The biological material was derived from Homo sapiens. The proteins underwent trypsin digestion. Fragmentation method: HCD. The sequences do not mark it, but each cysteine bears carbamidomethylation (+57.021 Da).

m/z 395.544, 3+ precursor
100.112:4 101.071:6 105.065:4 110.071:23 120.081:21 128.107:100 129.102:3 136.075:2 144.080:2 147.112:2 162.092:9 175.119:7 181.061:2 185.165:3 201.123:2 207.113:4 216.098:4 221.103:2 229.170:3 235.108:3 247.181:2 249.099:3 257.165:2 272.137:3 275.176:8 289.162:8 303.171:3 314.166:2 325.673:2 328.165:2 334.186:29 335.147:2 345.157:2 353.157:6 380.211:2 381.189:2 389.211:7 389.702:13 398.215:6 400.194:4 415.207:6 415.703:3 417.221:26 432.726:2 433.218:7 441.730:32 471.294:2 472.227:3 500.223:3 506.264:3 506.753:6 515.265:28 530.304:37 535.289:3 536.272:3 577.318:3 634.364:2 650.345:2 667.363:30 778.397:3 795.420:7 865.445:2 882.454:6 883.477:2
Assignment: [Acetyl]-IFSQHLQNR
Reliability: secure
Not ruled out: none found
Modifications: acetylation on the N-terminus
Formula: C52H81N17O15
Calculated monoisotopic mass: 1183.6098 Da
Matched intensity: 83%
Cleavages seen: 8 of 8
Protein: Presequence protease, mitochondrial (PITRM1, Q5JRX3)
Protein positions: 216-224
Species: Homo sapiens
Annotation: y1 (175.119), y2 (289.162), y3 (417.221), y4 (530.304), y5 (667.363), y5^2 (334.186), y6 (795.420), y6^2 (398.215), y7 (882.454), y7^2 (441.730), y8^2 (515.265), b2 (303.171), b5^2 (328.165), y2-17 (272.137), y3-17 (400.194), y5-17^2 (325.673), y6-17 (778.397), y6-17^2 (389.702), y7-18^2 (432.726), y7-17^2 (433.218), y8-18^2 (506.264), y8-17^2 (506.753), a1 (128.107), a2 (275.176), internal-FS-28 (207.113), internal-SQ (216.098), internal-FS (235.108), internal-SQH-18 (335.147), internal-SQH (353.157), internal-FSQH (500.223), Q immonium (101.071), H immonium (110.071), F immonium (120.081)